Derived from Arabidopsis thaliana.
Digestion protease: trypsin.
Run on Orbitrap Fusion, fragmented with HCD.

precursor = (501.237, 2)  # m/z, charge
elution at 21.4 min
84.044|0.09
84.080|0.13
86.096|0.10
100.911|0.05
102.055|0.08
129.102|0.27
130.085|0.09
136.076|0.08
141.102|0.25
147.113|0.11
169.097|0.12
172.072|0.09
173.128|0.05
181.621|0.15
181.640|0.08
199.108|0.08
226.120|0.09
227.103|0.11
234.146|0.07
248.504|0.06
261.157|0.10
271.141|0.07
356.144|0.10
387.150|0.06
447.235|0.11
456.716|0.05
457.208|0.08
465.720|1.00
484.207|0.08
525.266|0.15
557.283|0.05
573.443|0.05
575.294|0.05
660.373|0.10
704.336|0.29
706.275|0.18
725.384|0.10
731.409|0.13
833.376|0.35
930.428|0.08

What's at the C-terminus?
K, lysine.

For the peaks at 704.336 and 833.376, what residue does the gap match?
The gap comes to 129.040. The residue that fits is glutamate (E), residue mass 129.043.

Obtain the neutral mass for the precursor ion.
Computed: 1000.459 Da. Method: (m/z − 1.00728) × 2.

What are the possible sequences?
APEEQWNK, 99%

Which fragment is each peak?
147.113 [y1 +K]; 261.157 [y2 +N]; 447.235 [y3 +W]; 575.294 [y4 +Q]; 704.336 [y5 +E]; 833.376 [y6 +E]; 930.428 [y7 +P]; 465.720 [y7++]; 169.097 [b2 +AP]; 129.102 [y1-H2O]; 130.085 [y1-NH3]; 557.283 [y4-H2O]; 456.716 [y7-H2O++]; 457.208 [y7-NH3++]; 141.102 [a2]; 199.108 [int PE-CO]; 227.103 [int PE]; 356.144 [int PEE]; 387.150 [int EEQ]; 484.207 [int PEEQ]; 84.044 [imm(E-H2O)]; 84.080 [imm(K-NH3)]; 102.055 [imm(E)]